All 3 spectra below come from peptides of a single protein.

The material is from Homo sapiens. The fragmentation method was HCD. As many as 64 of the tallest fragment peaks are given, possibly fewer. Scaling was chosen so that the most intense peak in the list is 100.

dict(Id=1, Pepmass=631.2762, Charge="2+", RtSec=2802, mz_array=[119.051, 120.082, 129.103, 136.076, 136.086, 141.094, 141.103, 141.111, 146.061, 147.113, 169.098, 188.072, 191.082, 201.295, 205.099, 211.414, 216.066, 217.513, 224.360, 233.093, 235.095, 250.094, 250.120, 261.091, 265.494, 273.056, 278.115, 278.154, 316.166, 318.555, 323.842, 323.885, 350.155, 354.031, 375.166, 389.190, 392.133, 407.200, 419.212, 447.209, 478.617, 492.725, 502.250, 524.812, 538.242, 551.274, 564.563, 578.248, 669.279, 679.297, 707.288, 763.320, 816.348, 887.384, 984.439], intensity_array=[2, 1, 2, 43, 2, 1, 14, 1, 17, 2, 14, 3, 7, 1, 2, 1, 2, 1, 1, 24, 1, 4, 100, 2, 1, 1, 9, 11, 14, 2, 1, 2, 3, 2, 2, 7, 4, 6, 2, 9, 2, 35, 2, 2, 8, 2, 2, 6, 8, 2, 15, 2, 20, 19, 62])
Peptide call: NYPAFMMEMK (0.99)
Fragment assignments:
* 147.113 = y1+ +K
* 278.154 = y2+ +M
* 407.200 = y3+ +E
* 538.242 = y4+ +M
* 669.279 = y5+ +M
* 816.348 = y6+ +F
* 887.384 = y7+ +A
* 984.439 = y8+ +P
* 492.725 = y8++
* 278.115 = b2+ +NY
* 375.166 = b3+ +P
* 129.103 = y1-H2O+
* 389.190 = y3-H2O+
* 261.091 = b2-NH3+
* 707.288 = b6-NH3+
* 250.120 = a2+
* 141.103 = internal-PA-CO
* 169.098 = internal-PA
* 316.166 = internal-PAF
* 350.155 = internal-AFM
* 392.133 = internal-MME
* 447.209 = internal-PAFM
* 578.248 = internal-PAFMM
* 120.082 = F immonium
* 136.076 = Y immonium

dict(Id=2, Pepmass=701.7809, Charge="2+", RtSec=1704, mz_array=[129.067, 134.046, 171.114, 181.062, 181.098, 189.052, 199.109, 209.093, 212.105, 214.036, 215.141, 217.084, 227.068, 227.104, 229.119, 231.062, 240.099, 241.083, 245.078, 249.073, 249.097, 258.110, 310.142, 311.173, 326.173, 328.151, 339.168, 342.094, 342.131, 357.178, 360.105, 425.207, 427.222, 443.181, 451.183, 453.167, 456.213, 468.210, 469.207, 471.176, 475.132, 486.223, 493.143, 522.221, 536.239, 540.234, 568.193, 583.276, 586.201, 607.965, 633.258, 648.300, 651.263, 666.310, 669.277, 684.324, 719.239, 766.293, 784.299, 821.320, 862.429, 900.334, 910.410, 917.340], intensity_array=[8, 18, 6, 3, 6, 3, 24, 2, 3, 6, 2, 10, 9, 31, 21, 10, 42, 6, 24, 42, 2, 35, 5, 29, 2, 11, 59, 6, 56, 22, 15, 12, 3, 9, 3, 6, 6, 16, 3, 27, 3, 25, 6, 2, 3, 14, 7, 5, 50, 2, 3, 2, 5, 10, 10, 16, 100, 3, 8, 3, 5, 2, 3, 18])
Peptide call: EQVEPTPEDEDD (0.99)
Fragment assignments:
* 134.046 = y1+ +D
* 249.073 = y2+ +D
* 493.143 = y4+ +DE
* 719.239 = y6+ +PE
* 917.340 = y8+ +PT
* 258.110 = b2+ +EQ
* 357.178 = b3+ +V
* 486.223 = b4+ +E
* 583.276 = b5+ +P
* 684.324 = b6+ +T
* 910.410 = b8+ +PE
* 231.062 = y2-H2O+
* 360.105 = y3-H2O+
* 475.132 = y4-H2O+
* 240.099 = b2-H2O+
* 241.083 = b2-NH3+
* 339.168 = b3-H2O+
* 468.210 = b4-H2O+
* 666.310 = b6-H2O+
* 171.114 = internal-PT-CO
* 181.098 = internal-PT-H2O
* 199.109 = internal-PT
* 209.093 = internal-EP-H2O
* 217.084 = internal-ED-CO
* 227.068 = internal-ED-H2O
* 227.104 = internal-EP
* 229.119 = internal-VE
* 245.078 = internal-ED
* 310.142 = internal-EPT-H2O
* 326.173 = internal-VEP
* 328.151 = internal-EPT
* 342.131 = internal-PED
* 425.207 = internal-EPTP
* 427.222 = internal-VEPT
* 443.181 = internal-TPED
* 471.176 = internal-PEDE
* 540.234 = internal-PTPED
* 586.201 = internal-PEDED
* 669.277 = internal-PTPEDE

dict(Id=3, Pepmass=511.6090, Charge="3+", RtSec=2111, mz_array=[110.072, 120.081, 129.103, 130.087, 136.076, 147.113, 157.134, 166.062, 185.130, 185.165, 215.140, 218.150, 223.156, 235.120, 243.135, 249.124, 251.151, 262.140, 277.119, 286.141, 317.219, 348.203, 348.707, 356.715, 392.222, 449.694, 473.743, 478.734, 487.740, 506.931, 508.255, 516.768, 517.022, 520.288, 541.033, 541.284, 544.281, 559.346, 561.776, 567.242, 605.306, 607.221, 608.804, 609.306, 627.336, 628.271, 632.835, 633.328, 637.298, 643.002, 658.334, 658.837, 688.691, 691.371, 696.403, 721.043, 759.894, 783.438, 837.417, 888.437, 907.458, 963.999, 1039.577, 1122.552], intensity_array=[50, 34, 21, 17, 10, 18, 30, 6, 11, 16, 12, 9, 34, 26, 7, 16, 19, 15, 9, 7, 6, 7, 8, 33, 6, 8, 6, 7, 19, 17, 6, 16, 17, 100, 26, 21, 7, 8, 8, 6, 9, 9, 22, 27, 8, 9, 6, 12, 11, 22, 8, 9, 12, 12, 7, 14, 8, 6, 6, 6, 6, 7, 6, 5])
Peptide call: HIQEELSHLEVAK (0.99)
Fragment assignments:
* 147.113 = y1+ +K
* 218.150 = y2+ +A
* 317.219 = y3+ +V
* 559.346 = y5+ +LE
* 696.403 = y6+ +H
* 348.707 = y6++
* 783.438 = y7+ +S
* 392.222 = y7++
* 251.151 = b2+ +HI
* 508.255 = b4+ +QE
* 637.298 = b5+ +E
* 837.417 = b7+ +LS
* 487.740 = b8++ +H
* 544.281 = b9++ +L
* 608.804 = b10++ +E
* 658.334 = b11++ +V
* 129.103 = y1-H2O+
* 130.087 = y1-NH3+
* 632.835 = y11-H2O++
* 633.328 = y11-NH3++
* 478.734 = b8-H2O++
* 223.156 = a2+
* 110.072 = H immonium
* 609.306 = b10++ iso1
* 658.837 = b11++ iso1

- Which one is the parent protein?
  Retrotransposon-derived protein PEG10 (PEG10, Q86TG7).

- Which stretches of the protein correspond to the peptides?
  EQVEPTPEDEDD (46-57), NYPAFMMEMK (146-155), HIQEELSHLEVAK (213-225).

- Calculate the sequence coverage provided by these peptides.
  35 of its 708 residues (5%).